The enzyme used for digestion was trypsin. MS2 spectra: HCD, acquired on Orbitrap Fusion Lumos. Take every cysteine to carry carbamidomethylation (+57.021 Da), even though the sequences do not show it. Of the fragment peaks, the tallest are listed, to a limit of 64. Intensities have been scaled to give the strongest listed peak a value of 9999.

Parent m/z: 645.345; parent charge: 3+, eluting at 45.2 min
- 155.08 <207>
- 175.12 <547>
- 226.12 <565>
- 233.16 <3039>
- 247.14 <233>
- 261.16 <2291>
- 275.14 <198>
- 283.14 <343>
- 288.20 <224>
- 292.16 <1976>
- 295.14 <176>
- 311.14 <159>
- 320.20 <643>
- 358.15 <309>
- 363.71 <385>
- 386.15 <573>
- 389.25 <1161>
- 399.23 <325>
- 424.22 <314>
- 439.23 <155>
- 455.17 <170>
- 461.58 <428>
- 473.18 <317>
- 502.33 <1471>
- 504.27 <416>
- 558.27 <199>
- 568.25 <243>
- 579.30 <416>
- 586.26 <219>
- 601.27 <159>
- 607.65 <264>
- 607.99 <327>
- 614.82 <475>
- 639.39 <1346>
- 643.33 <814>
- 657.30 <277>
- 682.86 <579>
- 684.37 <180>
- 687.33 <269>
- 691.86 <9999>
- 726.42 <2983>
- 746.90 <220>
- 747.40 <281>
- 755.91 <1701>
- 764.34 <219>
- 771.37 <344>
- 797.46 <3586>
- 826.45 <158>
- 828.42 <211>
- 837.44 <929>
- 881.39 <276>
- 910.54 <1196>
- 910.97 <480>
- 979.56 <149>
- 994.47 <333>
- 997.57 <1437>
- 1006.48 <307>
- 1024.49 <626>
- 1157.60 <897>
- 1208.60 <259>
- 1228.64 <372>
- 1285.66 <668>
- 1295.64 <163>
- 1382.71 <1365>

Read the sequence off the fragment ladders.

The neutral mass is 1933.013 Da for the 3+ precursor at m/z 645.345.

y ladder (C-terminus first), start = water + proton (19.018):
y1 175.12: +156.10 = R
y2 288.20: +113.08 = L/I
y3 389.25: +101.05 = T
y4 502.33: +113.08 = L/I
y5 639.39: +137.06 = H
y6 726.42: +87.03 = S
y7 797.46: +71.04 = A
y8 910.54: +113.08 = L/I
y9 997.57: +87.03 = S
y10 1157.60: +160.03 = C(+57.02)
y11 1228.64: +71.04 = A
y12 1285.66: +57.02 = G
y13 1382.71: +97.05 = P
What remains between the final y ion and the whole peptide (MH+)? 551.31 = a stretch of undetermined residues

b ions: N-terminus first, starting mass one proton (1.007):
b2 261.16: +260.15 = tentatively F + L/I, order unknown
b3 424.22: +163.06 = Y
b 1024.49: +600.27 = a stretch of undetermined residues
b 1208.60: +184.11 = tentatively A + L/I, order unknown
b 1295.64: +87.04 = S

Joining the ladders at b 424.22 and y 1382.71: 128.10 = K

The steps fix [260.15]YKPGACSLASHLTLR, where a mass stands for residues that they leave open. Mass does not tell L from I, so L stands for either.

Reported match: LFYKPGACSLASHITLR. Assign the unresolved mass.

LF accounts for the 260.15 gap (calc. 260.152).
Calculated mass 1933.024 Da; observed 1933.013 Da.

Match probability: 99%
Assigned peaks: 175.12 (y1); 288.20 (y2); 389.25 (y3); 502.33 (y4); 639.39 (y5); 320.20 (y5(2+)); 726.42 (y6); 363.71 (y6(2+)); 797.46 (y7); 399.23 (y7(2+)); 910.54 (y8); 997.57 (y9); 1157.60 (y10); 579.30 (y10(2+)); 1228.64 (y11); 614.82 (y11(2+)); 1285.66 (y12); 643.33 (y12(2+)); 1382.71 (y13); 691.86 (y13(2+)); 755.91 (y14(2+)); 504.27 (y14(3+)); 837.44 (y15(2+)); 910.97 (y16(2+)); 607.65 (y16(3+)); 261.16 (b2); 424.22 (b3); 1024.49 (b9); 1208.60 (b11); 1295.64 (b12); 979.56 (y9-H2O); 682.86 (y13-H2O(2+)); 746.90 (y14-H2O(2+)); 747.40 (y14-NH3(2+)); 1006.48 (b9-H2O); 233.16 (a2); 155.08 (PG internal); 226.12 (PGA internal); 283.14 (FY-CO internal); 292.16 (YK internal); 311.14 (FY internal); 386.15 (PGAC internal); 439.23 (FYK internal); 473.18 (PGACS internal); 586.26 (PGACSL internal); 607.99 (y16(3+)+i)